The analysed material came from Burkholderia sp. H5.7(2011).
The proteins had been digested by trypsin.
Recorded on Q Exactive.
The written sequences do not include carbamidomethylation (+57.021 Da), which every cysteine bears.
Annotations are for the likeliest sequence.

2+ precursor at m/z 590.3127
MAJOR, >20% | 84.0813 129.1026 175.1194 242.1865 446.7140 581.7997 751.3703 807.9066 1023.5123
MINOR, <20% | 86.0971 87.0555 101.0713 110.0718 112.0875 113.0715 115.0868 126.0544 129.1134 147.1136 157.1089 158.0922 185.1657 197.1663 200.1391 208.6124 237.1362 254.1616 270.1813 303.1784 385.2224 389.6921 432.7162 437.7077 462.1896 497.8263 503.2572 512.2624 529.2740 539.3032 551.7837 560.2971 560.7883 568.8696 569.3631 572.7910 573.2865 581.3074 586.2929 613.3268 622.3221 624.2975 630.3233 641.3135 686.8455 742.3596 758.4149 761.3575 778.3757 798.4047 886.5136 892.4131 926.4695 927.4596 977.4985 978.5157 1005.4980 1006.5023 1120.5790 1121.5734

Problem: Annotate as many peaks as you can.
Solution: y1 = 175.12, y4 = 539.30, y6 = 798.40, y7 = 926.47, y8 = 1023.51, y8²⁺ = 512.26, b2 = 254.16, b5 = 641.31, b6 = 778.38, b6²⁺ = 389.69, b7 = 892.41, b7²⁺ = 446.71, b8 = 1005.50, b8²⁺ = 503.26, y1-H2O = 157.11, y1-NH3 = 158.09, y3-NH3 = 385.22, y8-NH3 = 1006.50, b2-NH3 = 237.14, b5-NH3 = 624.30, b6-NH3 = 761.36, b7-H2O²⁺ = 437.71, a1 = 129.11, a5 = 613.33, p-H2O²⁺ = 581.31, p-NH3²⁺ = 581.80, imm(L/I) = 86.10, imm(N) = 87.06, imm(Q) = 101.07, imm(H) = 110.07, imm(R-NH3) = 112.09

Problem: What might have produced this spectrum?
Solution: RPQMQHNLR (confidence 99%)